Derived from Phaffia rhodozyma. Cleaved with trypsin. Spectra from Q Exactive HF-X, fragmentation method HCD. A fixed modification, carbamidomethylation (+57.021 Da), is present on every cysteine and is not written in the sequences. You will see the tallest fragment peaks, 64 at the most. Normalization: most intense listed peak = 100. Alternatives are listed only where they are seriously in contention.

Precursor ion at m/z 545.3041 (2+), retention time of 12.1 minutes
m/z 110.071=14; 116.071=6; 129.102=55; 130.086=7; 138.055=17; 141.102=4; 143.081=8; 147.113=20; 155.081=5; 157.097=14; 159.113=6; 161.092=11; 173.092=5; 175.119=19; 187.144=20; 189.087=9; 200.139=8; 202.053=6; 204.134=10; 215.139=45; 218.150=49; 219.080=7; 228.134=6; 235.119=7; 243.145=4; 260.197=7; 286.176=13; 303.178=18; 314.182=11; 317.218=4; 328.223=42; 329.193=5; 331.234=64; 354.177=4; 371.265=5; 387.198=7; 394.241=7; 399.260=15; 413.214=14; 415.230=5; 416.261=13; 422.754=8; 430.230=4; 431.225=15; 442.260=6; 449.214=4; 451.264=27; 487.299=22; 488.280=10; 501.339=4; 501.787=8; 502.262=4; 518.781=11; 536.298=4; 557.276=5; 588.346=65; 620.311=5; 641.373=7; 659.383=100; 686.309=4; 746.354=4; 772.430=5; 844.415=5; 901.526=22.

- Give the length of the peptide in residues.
  10 residues long.

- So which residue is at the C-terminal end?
  R = arginine.

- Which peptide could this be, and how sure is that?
  STK[+114.0429]ATALGAR, probability 0.99

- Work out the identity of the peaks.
  a2 = 161.09; y1 = 175.12; b2 = 189.09; int(TAL) = 286.18; y3 = 303.18; b3-H2O = 413.21; int(TK[+114.0429]A) = 415.23; y4 = 416.26; b3 = 431.23; y8-H2O(2+) = 442.26; y8(2+) = 451.26; y5 = 487.30; y9(2+) = 501.79; b4 = 502.26; p-H2O(2+) = 536.30; y6 = 588.35; y7-H2O = 641.37; y7 = 659.38; y8 = 901.53

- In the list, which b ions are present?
  b2, b3 and b4.

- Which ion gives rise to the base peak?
  The signal at m/z 659.383 corresponds to y7, namely the last 7 residues (ATALGAR), charge 1+.

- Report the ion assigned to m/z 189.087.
  The peak at m/z 189.087 is assigned to b2, which represents the first 2 residues (ST), charge 1+.